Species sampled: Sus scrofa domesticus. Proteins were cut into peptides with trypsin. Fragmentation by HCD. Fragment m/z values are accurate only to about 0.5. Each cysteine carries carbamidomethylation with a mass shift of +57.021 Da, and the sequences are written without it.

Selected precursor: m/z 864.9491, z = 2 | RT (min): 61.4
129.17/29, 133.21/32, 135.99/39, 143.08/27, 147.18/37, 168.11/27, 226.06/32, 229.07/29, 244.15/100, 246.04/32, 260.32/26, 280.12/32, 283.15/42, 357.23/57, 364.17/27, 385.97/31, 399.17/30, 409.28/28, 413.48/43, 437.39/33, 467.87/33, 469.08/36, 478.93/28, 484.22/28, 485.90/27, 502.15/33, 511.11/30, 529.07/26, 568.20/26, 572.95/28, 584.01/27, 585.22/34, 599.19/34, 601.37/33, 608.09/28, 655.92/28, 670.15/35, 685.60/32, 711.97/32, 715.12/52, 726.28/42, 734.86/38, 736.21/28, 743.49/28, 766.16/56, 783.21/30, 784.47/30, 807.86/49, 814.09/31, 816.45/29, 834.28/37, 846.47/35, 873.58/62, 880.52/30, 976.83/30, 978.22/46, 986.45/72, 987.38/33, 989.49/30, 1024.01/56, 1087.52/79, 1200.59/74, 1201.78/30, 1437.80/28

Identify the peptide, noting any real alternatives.
LDGDQLTLADCGLLPK (confidence 0.99)

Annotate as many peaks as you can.
129.17 -> y1-H2O; 147.18 -> y1; 226.06 -> y2-H2O; 229.07 -> b2; 244.15 -> y2; 357.23 -> y3; 437.39 -> y8++; 511.11 -> b5-H2O; 529.07 -> b5; 655.92 -> y12-H2O++; 726.28 -> b7-NH3; 743.49 -> b7; 873.58 -> y8; 986.45 -> y9; 987.38 -> y9 isotope; 1087.52 -> y10; 1200.59 -> y11; 1201.78 -> y11 isotope

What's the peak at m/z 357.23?
m/z 357.23 corresponds to y3, i.e. the last 3 residues (LPK), charge 1+.

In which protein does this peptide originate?
Chloride intracellular channel protein 3 (CLIC3, A0A287A988), residues 165 to 180.

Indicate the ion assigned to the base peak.
The ion at m/z 244.15 is y2, corresponding to the last 2 residues (PK), charge 1+.